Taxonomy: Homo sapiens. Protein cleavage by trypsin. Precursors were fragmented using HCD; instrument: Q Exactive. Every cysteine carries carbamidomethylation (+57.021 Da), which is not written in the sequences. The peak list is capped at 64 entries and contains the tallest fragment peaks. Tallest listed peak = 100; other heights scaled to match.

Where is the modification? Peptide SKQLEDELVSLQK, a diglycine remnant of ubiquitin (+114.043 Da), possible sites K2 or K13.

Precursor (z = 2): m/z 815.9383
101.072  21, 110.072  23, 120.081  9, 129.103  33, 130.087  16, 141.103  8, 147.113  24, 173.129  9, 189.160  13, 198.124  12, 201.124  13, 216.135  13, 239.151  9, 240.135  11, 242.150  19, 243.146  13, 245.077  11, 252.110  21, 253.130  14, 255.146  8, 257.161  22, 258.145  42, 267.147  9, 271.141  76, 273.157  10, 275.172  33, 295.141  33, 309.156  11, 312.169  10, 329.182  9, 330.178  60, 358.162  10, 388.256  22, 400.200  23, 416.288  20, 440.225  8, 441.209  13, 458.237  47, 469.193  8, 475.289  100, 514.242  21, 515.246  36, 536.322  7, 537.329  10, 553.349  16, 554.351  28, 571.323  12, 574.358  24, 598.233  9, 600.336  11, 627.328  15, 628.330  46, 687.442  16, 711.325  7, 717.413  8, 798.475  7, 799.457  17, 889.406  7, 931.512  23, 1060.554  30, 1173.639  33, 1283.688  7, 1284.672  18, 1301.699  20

K2 fits b2 at 330.178, b3 at 458.237 and y4 at 475.289; the alternative, K13, fails to. K2 bears the modification, and the peptide is SK[GG]QLEDELVSLQK.

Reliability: 99%
Peaks accounted for:
* 475.289 = y4
* 330.178 = b2
* 458.237 = b3
* 258.145 = y2-NH3
* 129.103 = y1-H2O
* 275.172 = y2
* 1173.639 = y10
* 1060.554 = y9
* 147.113 = y1
* 574.358 = y5
* 931.512 = y8
* 257.161 = y2-H2O
* 388.256 = y3
* 101.072 = Q immonium
* 1301.699 = y11
* 242.150 = int. QL
* 1284.672 = y11-NH3
* 799.457 = y7-NH3
* 687.442 = y6
* 130.087 = y1-NH3
* 201.124 = int. SL
* 441.209 = b3-NH3
* 571.323 = b4
* 245.077 = int. ED
* 358.162 = int. LED
* 312.169 = b2-H2O
* 173.129 = int. SL-CO
* 329.182 = int. SLQ
* 440.225 = b3-H2O
* 798.475 = y7-H2O
* 1283.688 = y11-H2O